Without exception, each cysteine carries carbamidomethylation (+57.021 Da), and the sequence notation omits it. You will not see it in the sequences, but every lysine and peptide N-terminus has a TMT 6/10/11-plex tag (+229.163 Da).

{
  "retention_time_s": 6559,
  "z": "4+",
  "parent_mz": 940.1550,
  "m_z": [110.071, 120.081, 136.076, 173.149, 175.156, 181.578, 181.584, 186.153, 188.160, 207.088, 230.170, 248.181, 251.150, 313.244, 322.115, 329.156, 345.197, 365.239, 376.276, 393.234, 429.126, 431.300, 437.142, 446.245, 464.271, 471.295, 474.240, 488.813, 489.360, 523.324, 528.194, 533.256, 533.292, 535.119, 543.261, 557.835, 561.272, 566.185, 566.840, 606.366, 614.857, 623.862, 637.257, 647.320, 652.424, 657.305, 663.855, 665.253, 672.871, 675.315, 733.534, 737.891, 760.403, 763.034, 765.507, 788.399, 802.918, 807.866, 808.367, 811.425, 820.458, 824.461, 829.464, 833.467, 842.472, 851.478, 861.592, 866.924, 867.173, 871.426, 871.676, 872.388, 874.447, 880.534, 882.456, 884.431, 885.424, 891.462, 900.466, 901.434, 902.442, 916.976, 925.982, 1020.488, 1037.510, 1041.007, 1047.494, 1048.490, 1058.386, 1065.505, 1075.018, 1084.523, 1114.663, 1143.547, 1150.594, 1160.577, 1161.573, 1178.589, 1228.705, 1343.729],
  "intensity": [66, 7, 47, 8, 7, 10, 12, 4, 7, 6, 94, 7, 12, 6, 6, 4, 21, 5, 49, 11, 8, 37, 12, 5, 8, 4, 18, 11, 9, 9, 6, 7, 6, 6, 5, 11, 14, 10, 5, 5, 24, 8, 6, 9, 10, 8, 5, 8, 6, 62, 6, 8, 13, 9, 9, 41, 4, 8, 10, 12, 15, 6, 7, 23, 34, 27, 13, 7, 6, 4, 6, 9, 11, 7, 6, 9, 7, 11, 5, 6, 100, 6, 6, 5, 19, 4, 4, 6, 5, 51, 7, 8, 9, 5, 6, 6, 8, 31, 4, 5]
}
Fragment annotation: 110.071 [Imm-H]; 120.081 [Imm-F]; 136.076 [Imm-Y]; 230.170 [cleaved tag]; 251.150 [int LH]; 345.197 [b1]; 376.276 [y1]; 431.300 [y3(2+)]; 446.245 [a2]; 474.240 [b2]; 488.813 [y4(2+)]; 523.324 [y5-98(2+)]; 535.119 [int HS(+79.97)DD]; 543.261 [b3-18]; 561.272 [b3]; 647.320 [a4]; 657.305 [b4-18]; 675.315 [b4]; 733.534 [y2]; 760.403 [a5]; 788.399 [b5]; 807.866 [b12-98(2+)]; 808.367 [b12-98(2+) iso1]; 861.592 [y3]; 872.388 [b13-98(2+)]; 874.447 [a6]; 884.431 [b6-18]; 885.424 [b6-17]; 902.442 [b6]; 1037.510 [a7]; 1047.494 [b7-18]; 1048.490 [b7-18 iso1]; 1065.505 [b7]; 1150.594 [a8]; 1160.577 [b8-18]; 1161.573 [b8-17]; 1178.589 [b8]
Peptide candidates:
#1 DESNLNYLHS(+79.97)DDEVFMDNS(+79.97)S(+79.97)DQKK	0.95
PTMs: phosphorylation on S10, phosphorylation on S19 and phosphorylation on S20; Formula: C141[13C]12H239N35[15N]3O63P3S; Error: -0.1 ppm; Matched intensity: 61%; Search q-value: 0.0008; Protein match: PH domain-containing protein (PF3D7_1141300, Q8IHV2); Residues: 217-240; Taxon: Plasmodium falciparum; Neutral mass: 3756.591 Da

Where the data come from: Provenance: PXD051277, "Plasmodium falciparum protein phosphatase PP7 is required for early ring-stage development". The sample analysed here came from Plasmodium falciparum 3D7. Sample conditions: strain: 3D7 DiCre PP7-HA:loxP; material: schizonts (saponin-lysed parasite pellet); medium: RPMI 1640 with Albumax II in human erythrocytes; extract: SMOAC phosphopeptide enrichment, basic reversed-phase fractionation; tmt channels: vehicle (DMSO) vs rapamycin-induced PP7 disruption, 5 each; fraction: fraction 4. Digestion: trypsin. MS instrument: Orbitrap Eclipse | fragmentation: HCD.